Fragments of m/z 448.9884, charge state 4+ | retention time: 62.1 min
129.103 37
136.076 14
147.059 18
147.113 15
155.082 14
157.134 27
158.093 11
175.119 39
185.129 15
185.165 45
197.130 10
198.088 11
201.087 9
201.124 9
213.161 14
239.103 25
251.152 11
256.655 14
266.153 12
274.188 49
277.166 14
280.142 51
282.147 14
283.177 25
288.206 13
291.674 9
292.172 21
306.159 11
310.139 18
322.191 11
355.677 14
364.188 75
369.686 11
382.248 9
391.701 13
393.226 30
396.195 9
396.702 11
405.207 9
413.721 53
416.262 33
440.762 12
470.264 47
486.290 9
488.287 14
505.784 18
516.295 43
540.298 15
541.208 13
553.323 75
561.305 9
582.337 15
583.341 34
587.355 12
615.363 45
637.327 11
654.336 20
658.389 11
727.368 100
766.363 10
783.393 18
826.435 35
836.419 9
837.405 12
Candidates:
  AAHIFNEALVC[Propionamide]HQIR (strong, 90%)
Calculated mass: 1791.9203 Da; Mass error: +2.4 ppm; Explained intensity: 59%; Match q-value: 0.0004; Precursor neutral mass: 1791.924 Da
Labelled peaks:
  157.13 int(AL-CO)
  158.09 y1-NH3
  175.12 y1
  185.13 int(AL)
  185.17 int(LV-CO)
  201.09 int(EA)
  213.16 int(LV)
  251.15 int(HI)
  277.17 y4 2+
  280.14 b3
  288.21 y2
  322.19 int(AHI)
  355.68 y5-NH3 2+
  364.19 y5 2+
  393.23 b4
  405.21 y6-NH3 2+
  413.72 y6 2+
  416.26 y3
  470.26 y7 2+
  505.78 y8 2+
  540.30 b5
  553.32 y4
  561.31 y9-H2O 2+
  654.34 b6
  727.37 y5
  766.36 b7-NH3
  783.39 b7
  826.44 y6
  836.42 b8-H2O
  837.41 b8-NH3

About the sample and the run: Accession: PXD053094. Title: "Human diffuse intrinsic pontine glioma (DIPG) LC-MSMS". The sample originates from Homo sapiens. Recorded for this sample: material: anti-Flag immunoprecipitate from whole-cell lysate; extract: Flag affinity pull-down, SDS-PAGE gel bands. Proteins were proteolysed with trypsin. Spectra from Q Exactive HF, fragmentation method HCD.